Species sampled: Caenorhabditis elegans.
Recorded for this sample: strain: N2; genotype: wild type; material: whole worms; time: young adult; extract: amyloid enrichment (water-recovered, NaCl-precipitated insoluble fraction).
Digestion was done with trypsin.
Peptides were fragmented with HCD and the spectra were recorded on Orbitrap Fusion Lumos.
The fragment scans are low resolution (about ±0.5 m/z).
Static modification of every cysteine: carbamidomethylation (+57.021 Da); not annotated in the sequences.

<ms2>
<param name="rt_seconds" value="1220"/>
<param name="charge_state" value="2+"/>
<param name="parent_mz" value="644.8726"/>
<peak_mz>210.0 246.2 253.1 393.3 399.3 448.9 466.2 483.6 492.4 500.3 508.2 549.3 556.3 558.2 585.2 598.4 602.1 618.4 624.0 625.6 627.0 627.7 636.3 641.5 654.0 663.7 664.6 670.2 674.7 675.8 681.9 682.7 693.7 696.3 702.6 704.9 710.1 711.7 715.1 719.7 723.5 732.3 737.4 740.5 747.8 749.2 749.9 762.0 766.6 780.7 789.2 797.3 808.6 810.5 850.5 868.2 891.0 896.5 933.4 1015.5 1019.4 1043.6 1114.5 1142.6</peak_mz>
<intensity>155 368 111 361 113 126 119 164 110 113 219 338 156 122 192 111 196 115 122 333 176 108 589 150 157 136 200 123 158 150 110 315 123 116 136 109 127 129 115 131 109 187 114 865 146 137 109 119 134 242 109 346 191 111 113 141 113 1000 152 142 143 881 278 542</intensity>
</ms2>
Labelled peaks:
- 246.2: y2
- 253.1: b2-NH3
- 393.3: y3
- 492.4: y4
- 549.3: y5
- 625.6: b5
- 636.3: parent-H2O(2+)
- 664.6: y6
- 723.5: b6-NH3
- 740.5: b6
- 797.3: b7
- 896.5: b8
- 1043.6: b9
- 1142.6: b10
Putative peptide: LRQINN(deam)GVFVK
Est. probability: 98%
Lower-ranked matches: none in contention
Modified residues: deamidation on N6
Molecular formula: C58H97N17O16
Theoretical neutral mass: 1287.7299 Da
Matched intensity: 46%
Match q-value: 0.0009
Taxon: Caenorhabditis elegans
Measured neutral mass: 1287.731 Da
Residues whose order the peaks leave open: L1-N5